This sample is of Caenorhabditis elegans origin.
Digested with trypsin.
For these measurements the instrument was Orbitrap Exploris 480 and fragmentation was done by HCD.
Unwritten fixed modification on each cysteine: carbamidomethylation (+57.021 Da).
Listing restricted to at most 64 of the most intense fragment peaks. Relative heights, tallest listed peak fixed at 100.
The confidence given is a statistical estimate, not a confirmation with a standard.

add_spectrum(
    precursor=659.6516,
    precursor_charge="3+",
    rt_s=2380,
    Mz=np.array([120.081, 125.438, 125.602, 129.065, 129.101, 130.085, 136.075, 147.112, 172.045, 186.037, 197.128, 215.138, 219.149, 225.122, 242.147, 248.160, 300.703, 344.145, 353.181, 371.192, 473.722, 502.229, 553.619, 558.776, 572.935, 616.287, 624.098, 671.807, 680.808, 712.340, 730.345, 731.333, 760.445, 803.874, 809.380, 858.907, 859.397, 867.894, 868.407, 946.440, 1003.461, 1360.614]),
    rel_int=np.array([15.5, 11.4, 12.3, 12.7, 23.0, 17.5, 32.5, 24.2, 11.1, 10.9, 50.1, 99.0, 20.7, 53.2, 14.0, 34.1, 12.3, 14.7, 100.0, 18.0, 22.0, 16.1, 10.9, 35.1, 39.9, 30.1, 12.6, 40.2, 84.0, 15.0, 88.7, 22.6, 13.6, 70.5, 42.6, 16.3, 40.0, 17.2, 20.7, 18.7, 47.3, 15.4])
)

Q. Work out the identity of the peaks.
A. {"F immonium": 120.081, "y1-H2O+": 129.101, "y1-NH3+": 130.085, "y1+": 147.112, "a2+": 215.138, "b2-H2O+": 225.122, "internal LQ": 242.147, "y2+": 248.160, "internal VED": 344.145, "b3-H2O+": 353.181, "b3+": 371.192, "y9++": 473.722, "y10++": 502.229, "y11++": 558.776, "y12++": 616.287, "y13-H2O++": 671.807, "y13++": 680.808, "y14++": 730.345, "y15++": 803.874, "y8+": 809.380, "y16-H2O++": 858.907, "y16-NH3++": 859.397, "y16++": 867.894, "y9+": 946.440, "y10+": 1003.461, "y13+": 1360.614}

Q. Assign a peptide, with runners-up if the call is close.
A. ELQFVEDIGHGSCGTVTK (confident)

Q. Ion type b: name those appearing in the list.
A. b3.

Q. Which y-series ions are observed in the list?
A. y1, y2, y8, y9, y10, y11, y12, y13, y14, y15 and y16.

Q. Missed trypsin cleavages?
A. There are none.